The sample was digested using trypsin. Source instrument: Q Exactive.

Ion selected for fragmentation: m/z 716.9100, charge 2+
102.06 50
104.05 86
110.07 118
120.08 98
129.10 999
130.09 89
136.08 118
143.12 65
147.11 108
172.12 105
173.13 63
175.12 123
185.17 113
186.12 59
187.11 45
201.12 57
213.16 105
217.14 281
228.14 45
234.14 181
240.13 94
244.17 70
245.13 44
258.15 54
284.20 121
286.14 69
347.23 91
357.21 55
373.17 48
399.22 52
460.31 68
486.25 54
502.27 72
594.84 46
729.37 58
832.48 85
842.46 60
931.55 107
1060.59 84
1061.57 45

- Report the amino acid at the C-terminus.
  K = lysine.

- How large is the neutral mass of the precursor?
  1431.805 Da = 2 × (m/z − 1.00728).

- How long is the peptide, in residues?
  It contains 13 residues.

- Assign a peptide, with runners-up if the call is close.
  #1 MIKEVSGDILLSK, 99%

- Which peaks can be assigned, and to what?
  102.06 → imm E
104.05 → imm M
129.10 → y1-H2O
130.09 → y1-NH3
147.11 → y1
217.14 → a2
234.14 → y2
245.13 → b2
286.14 → int GDI
347.23 → y3
357.21 → int KEV
373.17 → int EVSG
399.22 → int GDIL
460.31 → y4
502.27 → b4
594.84 → y11^2
832.48 → y8
931.55 → y9
1060.59 → y10